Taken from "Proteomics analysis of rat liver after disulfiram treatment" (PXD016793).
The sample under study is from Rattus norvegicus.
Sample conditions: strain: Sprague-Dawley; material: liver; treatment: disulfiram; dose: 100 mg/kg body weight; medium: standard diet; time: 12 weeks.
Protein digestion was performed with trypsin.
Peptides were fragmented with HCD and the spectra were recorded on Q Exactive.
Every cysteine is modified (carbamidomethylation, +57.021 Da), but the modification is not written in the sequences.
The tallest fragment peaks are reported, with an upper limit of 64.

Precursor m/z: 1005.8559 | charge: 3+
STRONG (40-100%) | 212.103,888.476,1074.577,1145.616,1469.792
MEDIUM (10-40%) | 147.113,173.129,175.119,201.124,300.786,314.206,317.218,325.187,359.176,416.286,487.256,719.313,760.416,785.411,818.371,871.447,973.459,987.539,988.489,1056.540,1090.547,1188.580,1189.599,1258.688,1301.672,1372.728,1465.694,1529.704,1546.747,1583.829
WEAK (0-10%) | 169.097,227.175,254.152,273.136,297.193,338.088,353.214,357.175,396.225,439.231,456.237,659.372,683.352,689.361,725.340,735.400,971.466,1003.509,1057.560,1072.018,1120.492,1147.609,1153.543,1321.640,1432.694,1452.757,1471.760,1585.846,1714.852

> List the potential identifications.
{"AM(+15.99)KEENVK(+42.01)TVLMNPNIASVQTNEVGLK": "90%"}

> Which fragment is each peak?
y1 at 147.113, internal TV-CO at 173.129, internal TV at 201.124, internal NP at 212.103, internal TVL at 314.206, y3 at 317.218, internal PNI at 325.187, internal LMN at 359.176, internal PNIA at 396.225, y4 at 416.286, internal NPNI at 439.231, y6 at 659.372, b6 at 719.313, y14++ at 735.400, y7 at 760.416, b7 at 818.371, y8-NH3 at 871.447, y8 at 888.476, b8-NH3 at 971.466, y9 at 987.539, b8 at 988.489, y10-NH3 at 1057.560, y10 at 1074.577, y11 at 1145.616, b10 at 1188.580, y12 at 1258.688, b11 at 1301.672, y13 at 1372.728, b12 at 1432.694, y14-NH3 at 1452.757, y14 at 1469.792, b13-NH3 at 1529.704, b13 at 1546.747, y15 at 1583.829, y16 at 1714.852

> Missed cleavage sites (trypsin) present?
n = 1; after K3.